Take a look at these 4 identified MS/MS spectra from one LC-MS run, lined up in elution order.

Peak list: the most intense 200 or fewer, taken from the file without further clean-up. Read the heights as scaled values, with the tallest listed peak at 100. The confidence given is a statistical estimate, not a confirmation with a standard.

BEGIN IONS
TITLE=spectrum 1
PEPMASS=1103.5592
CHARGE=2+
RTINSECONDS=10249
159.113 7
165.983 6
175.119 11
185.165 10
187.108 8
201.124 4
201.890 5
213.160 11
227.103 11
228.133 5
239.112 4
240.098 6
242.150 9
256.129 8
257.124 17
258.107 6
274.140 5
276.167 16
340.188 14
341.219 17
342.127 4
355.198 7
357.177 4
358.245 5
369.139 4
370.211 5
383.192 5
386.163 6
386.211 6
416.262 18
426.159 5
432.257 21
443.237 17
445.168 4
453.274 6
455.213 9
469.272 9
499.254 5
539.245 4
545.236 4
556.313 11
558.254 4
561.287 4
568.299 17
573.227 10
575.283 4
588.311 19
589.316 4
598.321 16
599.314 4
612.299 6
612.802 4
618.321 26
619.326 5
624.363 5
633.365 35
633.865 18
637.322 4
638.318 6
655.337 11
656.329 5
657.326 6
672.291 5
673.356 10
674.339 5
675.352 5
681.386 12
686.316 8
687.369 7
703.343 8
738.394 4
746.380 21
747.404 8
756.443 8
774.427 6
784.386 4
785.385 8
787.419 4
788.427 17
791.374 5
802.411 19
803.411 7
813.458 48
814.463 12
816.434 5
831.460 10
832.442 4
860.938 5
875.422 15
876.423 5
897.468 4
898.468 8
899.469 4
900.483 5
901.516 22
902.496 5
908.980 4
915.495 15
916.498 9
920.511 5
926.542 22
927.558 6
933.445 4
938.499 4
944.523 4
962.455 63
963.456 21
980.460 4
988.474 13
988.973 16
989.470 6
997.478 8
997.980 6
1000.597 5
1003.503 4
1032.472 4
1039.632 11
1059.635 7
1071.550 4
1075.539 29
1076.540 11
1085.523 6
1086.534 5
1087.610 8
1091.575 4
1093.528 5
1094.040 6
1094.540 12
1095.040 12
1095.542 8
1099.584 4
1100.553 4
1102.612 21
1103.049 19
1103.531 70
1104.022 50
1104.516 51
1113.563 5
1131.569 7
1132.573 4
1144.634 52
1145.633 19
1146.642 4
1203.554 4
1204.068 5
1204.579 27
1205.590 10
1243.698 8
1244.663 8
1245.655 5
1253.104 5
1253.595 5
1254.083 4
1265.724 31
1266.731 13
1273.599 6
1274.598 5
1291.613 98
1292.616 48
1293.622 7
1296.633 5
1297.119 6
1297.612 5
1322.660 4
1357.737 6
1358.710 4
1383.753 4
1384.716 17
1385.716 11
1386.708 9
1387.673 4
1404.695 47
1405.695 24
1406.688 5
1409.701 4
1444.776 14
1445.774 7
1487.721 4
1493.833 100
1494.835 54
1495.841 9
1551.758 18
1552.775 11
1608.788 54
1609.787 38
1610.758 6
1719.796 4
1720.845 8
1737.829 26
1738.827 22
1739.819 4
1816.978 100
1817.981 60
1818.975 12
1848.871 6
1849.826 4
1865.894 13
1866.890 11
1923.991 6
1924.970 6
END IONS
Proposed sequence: VLQQEGFISEISEQGEGVRT
Est. probability: 99%
Labelled peaks: {"1291.61": "y12", "962.46": "y9", "1608.79": "y15", "1292.62": "y12 M+1", "1404.70": "y13", "1609.79": "y15 M+1", "1075.54": "y10", "1204.58": "y11", "1737.83": "y16", "618.32": "y6", "1405.70": "y13 M+1", "1738.83": "y16 M+1", "746.38": "y7", "432.26": "y4", "963.46": "y9 M+1", "802.41": "b7", "1551.76": "y14", "257.12": "int. QQ", "341.22": "b3", "988.97": "y18-18^2+ M+1", "276.17": "y2", "598.32": "b5", "875.42": "y8", "915.50": "b8", "1865.89": "y17", "988.47": "y18-18^2+", "1095.04": "parent-18^2+ M+1", "1094.54": "parent-18^2+", "655.34": "b6", "1866.89": "y17 M+1", "213.16": "b2", "1076.54": "y10 M+1", "185.17": "a2", "1205.59": "y11 M+1", "916.50": "b8 M+1", "242.15": "int. LQ", "997.48": "y18^2+", "898.47": "b8-17", "1095.54": "parent-18^2+ M+2", "1244.66": "b11", "785.39": "b7-17", "1293.62": "y12 M+2", "803.41": "b7 M+1", "1131.57": "b10", "240.10": "int. QE-18", "1273.60": "y12-18", "1848.87": "y17-17", "997.98": "y18^2+ M+1", "989.47": "y18-18^2+ M+2", "258.11": "int. QE", "638.32": "b6-17", "1113.56": "b10-18", "619.33": "y6 M+1", "370.21": "int. LQQ", "1274.60": "y12-18 M+1", "1406.69": "y13 M+2", "876.42": "y8 M+1", "499.25": "int. LQQE", "201.12": "int. IS", "1739.82": "y16 M+2", "933.45": "y17^2+", "899.47": "b8-17 M+1", "1132.57": "b10 M+1", "1387.67": "y13-17"}

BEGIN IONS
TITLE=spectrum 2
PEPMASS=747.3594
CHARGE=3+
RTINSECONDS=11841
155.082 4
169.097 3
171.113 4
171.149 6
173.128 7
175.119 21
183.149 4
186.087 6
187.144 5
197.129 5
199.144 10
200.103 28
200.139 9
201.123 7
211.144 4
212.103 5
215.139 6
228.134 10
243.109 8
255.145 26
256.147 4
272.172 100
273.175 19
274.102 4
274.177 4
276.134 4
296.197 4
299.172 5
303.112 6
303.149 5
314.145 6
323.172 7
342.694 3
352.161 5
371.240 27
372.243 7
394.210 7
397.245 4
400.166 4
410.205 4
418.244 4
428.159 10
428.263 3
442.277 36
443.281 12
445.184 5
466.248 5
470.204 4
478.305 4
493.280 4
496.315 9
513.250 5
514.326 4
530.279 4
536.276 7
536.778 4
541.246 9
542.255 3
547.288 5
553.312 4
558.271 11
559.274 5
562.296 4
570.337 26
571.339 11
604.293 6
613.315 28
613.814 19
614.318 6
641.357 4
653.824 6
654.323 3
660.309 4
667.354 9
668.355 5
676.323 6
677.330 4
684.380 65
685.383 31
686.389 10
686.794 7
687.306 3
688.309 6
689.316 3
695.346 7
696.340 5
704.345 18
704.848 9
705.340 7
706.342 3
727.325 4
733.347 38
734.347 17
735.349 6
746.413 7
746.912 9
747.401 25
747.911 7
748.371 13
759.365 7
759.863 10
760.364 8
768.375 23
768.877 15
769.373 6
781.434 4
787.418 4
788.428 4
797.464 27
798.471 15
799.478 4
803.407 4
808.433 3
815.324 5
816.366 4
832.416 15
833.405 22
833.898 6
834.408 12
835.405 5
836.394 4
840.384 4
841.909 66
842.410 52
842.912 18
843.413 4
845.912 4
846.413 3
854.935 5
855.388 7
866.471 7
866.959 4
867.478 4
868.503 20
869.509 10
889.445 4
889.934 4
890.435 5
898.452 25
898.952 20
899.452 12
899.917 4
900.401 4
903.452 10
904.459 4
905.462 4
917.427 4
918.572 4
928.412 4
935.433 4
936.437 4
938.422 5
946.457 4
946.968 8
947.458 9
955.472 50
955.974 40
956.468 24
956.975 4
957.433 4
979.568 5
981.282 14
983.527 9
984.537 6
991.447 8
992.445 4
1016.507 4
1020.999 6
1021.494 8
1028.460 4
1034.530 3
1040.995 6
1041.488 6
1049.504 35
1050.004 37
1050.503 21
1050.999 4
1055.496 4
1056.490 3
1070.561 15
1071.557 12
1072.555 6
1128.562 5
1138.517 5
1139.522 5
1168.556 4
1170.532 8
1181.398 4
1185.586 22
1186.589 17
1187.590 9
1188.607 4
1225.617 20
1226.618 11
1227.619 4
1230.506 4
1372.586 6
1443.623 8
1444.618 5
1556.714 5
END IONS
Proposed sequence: AAGMNLFQTVDSDALNQAVPR with a sodium ion in place of a proton (+21.982 Da); the site is not settled
Est. probability: 90%
Labelled peaks: {"272.17": "y2", "841.91": "y15^2+", "684.38": "y6", "842.41": "y15^2+ M+1", "955.47": "y17^2+", "955.97": "y17^2+ M+1", "1050.00": "y19^2+ M+1", "442.28": "y4", "1049.50": "y19^2+", "685.38": "y6 M+1", "200.10": "b3", "797.46": "y7", "371.24": "y3", "255.15": "y2-17", "570.34": "y5", "898.45": "y16^2+", "956.47": "y17^2+ M+2", "768.38": "y14^2+", "833.41": "b8", "175.12": "y1", "1050.50": "y19^2+ M+2", "868.50": "y8", "898.95": "y16^2+ M+1", "273.18": "y2 M+1", "704.35": "y13^2+", "842.91": "y15^2+ M+2", "1070.56": "y10", "768.88": "y14^2+ M+1", "798.47": "y7 M+1", "443.28": "y4 M+1", "899.45": "y16^2+ M+2", "834.41": "b8 M+1", "1071.56": "y10 M+1", "558.27": "b6", "571.34": "y5 M+1", "759.86": "y14-17^2+", "428.16": "b5-17", "228.13": "int. NL", "869.51": "y8 M+1", "686.39": "y6 M+2", "200.14": "int. NL-28", "704.85": "y13^2+ M+1", "983.53": "y9", "667.35": "y6-17", "541.25": "b6-17", "243.11": "int. NQ", "946.97": "y17-17^2+", "760.36": "y14-17^2+ M+1", "1021.49": "y18^2+ M+1", "1443.62": "b14", "1170.53": "b11", "705.34": "b7", "201.12": "int. TV", "695.35": "y13-18^2+", "173.13": "int. TV-28", "372.24": "y3 M+1", "759.37": "y14-18^2+", "303.11": "int. GMN", "1041.49": "y19-17^2+ M+1", "984.54": "y9 M+1", "1072.56": "y10 M+2", "1372.59": "b13", "314.15": "int. NQA", "769.37": "y14^2+ M+2", "1041.00": "y19-17^2+", "653.82": "y12^2+", "604.29": "y11^2+", "688.31": "b7-17", "1021.00": "y18^2+", "668.36": "y6-17 M+1", "1444.62": "b14 M+1", "445.18": "b5", "835.41": "b8 M+2", "890.44": "y16-17^2+ M+1", "197.13": "int. VP", "559.27": "b6 M+1", "1556.71": "b15", "299.17": "int. ALN", "256.15": "y2-17 M+1", "917.43": "b9-17", "799.48": "y7 M+2", "889.45": "y16-18^2+", "843.41": "y15^2+ M+3", "171.11": "int. AV", "816.37": "b8-17", "956.98": "y17^2+ M+3", "889.93": "y16-17^2+", "276.13": "int. FQ", "274.10": "int. SDA", "274.18": "y2 M+2", "530.28": "a6", "553.31": "y5-17", "1051.00": "y19^2+ M+3", "342.69": "y6^2+", "654.32": "y12^2+ M+1", "706.34": "b7 M+1", "689.32": "b7-17 M+1"}

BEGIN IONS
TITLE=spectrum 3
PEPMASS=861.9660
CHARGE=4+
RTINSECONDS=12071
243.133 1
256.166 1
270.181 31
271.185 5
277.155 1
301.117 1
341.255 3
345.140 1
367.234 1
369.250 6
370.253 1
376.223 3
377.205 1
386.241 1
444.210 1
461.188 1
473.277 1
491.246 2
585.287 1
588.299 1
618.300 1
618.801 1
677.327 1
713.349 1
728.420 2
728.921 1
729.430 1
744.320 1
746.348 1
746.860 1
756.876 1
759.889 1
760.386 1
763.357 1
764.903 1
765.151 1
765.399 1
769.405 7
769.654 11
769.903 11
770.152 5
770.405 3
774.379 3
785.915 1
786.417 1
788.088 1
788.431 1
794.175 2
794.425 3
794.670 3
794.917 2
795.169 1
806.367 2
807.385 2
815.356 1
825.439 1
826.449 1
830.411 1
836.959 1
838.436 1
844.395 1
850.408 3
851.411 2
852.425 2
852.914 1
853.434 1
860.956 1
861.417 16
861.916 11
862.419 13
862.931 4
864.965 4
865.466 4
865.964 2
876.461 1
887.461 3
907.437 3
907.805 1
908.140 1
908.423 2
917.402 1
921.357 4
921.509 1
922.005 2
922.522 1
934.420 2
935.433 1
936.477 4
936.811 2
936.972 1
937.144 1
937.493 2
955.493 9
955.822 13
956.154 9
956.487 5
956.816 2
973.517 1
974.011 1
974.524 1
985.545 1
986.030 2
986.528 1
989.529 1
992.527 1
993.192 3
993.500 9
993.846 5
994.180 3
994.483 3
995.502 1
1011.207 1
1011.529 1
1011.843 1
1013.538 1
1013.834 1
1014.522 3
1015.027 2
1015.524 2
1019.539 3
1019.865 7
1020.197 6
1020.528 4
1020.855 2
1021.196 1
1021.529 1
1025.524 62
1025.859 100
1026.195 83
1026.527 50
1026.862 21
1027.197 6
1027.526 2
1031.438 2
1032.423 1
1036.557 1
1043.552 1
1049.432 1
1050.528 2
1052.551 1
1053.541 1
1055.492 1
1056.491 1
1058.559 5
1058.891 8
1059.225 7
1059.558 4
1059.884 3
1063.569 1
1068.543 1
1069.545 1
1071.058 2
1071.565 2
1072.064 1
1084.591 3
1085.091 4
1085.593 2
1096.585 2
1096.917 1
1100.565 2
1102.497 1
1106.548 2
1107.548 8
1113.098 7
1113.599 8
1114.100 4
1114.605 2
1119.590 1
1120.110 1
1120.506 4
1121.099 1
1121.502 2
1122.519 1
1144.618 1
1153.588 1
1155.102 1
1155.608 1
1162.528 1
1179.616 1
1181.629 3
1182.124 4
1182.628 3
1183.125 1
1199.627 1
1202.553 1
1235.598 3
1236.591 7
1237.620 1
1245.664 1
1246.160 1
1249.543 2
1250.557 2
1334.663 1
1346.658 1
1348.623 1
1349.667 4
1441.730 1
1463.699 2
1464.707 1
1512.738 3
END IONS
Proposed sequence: GVIVPLGSTEQHGPTGAIGTDALTAEAVALEVGRR picked at isotope +2
Est. probability: 90%
Labelled peaks: {"1025.86": "y31^3+ M+1", "1026.20": "y31^3+ M+2", "1025.52": "y31^3+", "1026.53": "y31^3+ M+3", "270.18": "b3", "955.82": "y29^3+ M+1", "955.49": "y29^3+", "956.15": "y29^3+ M+2", "1058.89": "y32^3+ M+1", "1113.60": "y23^2+ M+1", "1059.23": "y32^3+ M+2", "1113.10": "y23^2+", "369.25": "b4", "1058.56": "y32^3+", "956.49": "y29^3+ M+3", "271.19": "b3 M+1", "936.48": "y28^3+", "1114.10": "y23^2+ M+2", "864.97": "y17^2+", "1059.56": "y32^3+ M+3", "1182.12": "y24^2+ M+1", "865.47": "y17^2+ M+1", "1085.09": "y22^2+ M+1", "341.26": "a4", "1084.59": "y22^2+", "1181.63": "y24^2+", "794.67": "y32^4+ M+2", "993.19": "y30^3+", "1182.63": "y24^2+ M+2", "794.43": "y32^4+ M+1", "728.42": "y14^2+", "1085.59": "y22^2+ M+2", "936.81": "y28^3+ M+1", "794.92": "y32^4+ M+3", "1114.61": "y23^2+ M+3", "922.01": "y18^2+ M+1", "865.96": "y17^2+ M+2", "794.18": "y32^4+", "985.55": "y20^2+", "937.14": "y28^3+ M+2", "728.92": "y14^2+ M+1", "1063.57": "b11-18", "370.25": "b4 M+1", "788.09": "y24^3+", "921.51": "y18^2+", "243.13": "int. LE", "1245.66": "y25^2+", "1246.16": "y25^2+ M+1", "1183.13": "y24^2+ M+3", "345.14": "int. GTDA", "367.23": "int. VPLG", "585.29": "int. PLGSTE"}

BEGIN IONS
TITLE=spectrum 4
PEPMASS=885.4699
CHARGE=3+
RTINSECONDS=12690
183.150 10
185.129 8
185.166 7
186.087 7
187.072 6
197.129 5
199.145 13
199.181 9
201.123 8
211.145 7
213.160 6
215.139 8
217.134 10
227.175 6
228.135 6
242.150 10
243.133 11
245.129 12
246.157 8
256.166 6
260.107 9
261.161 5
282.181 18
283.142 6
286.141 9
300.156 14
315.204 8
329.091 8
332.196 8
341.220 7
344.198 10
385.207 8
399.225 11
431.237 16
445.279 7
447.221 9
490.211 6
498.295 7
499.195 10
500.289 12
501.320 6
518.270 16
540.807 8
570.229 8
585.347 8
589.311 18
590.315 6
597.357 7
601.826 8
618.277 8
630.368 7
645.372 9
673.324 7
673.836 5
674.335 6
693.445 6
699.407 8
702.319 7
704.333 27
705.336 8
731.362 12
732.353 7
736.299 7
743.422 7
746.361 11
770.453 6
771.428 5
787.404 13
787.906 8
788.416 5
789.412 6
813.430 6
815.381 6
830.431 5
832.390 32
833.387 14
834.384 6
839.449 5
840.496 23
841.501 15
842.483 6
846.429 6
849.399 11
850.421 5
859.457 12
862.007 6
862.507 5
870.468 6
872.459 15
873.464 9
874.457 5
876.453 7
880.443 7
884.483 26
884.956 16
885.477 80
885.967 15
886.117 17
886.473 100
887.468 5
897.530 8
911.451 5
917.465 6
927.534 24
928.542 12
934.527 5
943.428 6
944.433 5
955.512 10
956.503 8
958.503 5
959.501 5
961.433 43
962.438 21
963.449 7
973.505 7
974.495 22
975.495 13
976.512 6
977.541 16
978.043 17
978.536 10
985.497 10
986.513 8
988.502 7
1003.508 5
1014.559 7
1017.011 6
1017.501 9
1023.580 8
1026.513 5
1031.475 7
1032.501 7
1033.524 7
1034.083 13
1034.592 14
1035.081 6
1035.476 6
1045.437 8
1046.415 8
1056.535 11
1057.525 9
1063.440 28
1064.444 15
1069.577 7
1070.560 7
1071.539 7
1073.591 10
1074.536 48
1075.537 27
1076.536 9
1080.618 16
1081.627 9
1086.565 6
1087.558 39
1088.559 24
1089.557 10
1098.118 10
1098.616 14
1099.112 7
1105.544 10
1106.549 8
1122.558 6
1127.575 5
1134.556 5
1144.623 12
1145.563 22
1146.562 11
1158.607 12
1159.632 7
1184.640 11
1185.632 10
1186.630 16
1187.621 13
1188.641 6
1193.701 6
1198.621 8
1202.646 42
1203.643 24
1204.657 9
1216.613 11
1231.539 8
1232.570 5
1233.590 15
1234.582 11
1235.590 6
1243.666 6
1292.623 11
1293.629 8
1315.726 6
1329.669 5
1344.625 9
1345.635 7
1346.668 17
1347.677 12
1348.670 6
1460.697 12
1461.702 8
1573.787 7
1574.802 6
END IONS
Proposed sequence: VPALAQLSATAGIGGC[Carbamidomethyl]VC[Carbamidomethyl]SPLEAAALR picked at isotope +1
Est. probability: 85%
Also possible: something unlisted - 15%
Labelled peaks: {"1087.56": "y10", "927.53": "y9", "1088.56": "y10 M+1", "840.50": "y8", "1346.67": "y12", "1080.62": "b12", "1186.63": "y11", "841.50": "y8 M+1", "787.40": "y15^2+", "1347.68": "y12 M+1", "928.54": "y9 M+1", "1460.70": "y14", "1089.56": "y10 M+2", "1081.63": "b12 M+1", "1461.70": "y14 M+1", "787.91": "y15^2+ M+1", "1023.58": "b11", "1573.79": "y15", "630.37": "y6", "1348.67": "y12 M+2", "1574.80": "y15 M+1", "1193.70": "b13", "501.32": "y5", "693.45": "b7", "674.34": "y12^2+ M+1", "197.13": "b2", "673.84": "y12^2+", "934.53": "b10-18"}

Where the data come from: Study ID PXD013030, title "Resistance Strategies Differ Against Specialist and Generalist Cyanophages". The sample: organism: Synechococcus; treatment: cyanophage infection. The peptides result from digestion with trypsin. Peptides were fragmented with HCD and the spectra were recorded on Q Exactive.